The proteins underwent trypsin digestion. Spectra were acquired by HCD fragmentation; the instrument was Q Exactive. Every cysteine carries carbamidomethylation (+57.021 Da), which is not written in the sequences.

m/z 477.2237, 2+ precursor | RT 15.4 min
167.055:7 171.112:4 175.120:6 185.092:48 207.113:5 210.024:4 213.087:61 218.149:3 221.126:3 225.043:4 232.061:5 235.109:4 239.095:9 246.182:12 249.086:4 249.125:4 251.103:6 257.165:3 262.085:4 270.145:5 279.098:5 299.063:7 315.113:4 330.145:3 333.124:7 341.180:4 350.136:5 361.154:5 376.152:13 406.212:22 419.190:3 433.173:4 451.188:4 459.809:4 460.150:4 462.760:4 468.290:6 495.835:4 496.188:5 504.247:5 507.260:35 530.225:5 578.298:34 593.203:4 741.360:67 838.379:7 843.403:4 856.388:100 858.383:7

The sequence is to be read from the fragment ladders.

Given a precursor m/z of 477.2237 and a charge of 2+, the neutral mass equals 952.433 Da.

y-ion series, C-terminus onward, starting at 19.018 (water plus a proton):
y2 246.182: +227.164 = possibly K + V (order not shown)
y3 406.212: +160.030 = C(+57.02)
y4 507.260: +101.048 = T
y5 578.298: +71.038 = A
y6 741.360: +163.062 = Y
y7 856.388: +115.028 = D
What remains between the final y ion and the whole peptide (MH+)? 97.05 = P

b ions read from the N-terminal end; the starting point is a proton (1.007):
b2 213.087: +212.080 = possibly D + P (order not shown)
b3 376.152: +163.065 = Y

These singly charged ions give only part of the sequence: PDYATC(227.164 Da).

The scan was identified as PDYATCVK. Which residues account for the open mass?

227.164 = VK (calculated 227.163)
Total: 952.432 Da calculated, 952.433 Da from the precursor.

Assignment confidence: 99%
Assigned peaks:
ion	m/z
a2	185.092
internal YA-28	207.113
b2	213.087
internal YA	235.109
y2	246.182
internal DY-28	251.103
internal TC	262.085
internal DY	279.098
internal ATC-18	315.113
internal ATC	333.124
internal DYA	350.136
internal TCV	361.154
b3	376.152
y3	406.212
internal YATC	496.188
y4	507.260
b5-18	530.225
y5	578.298
y6	741.360
y7-18	838.379
y7	856.388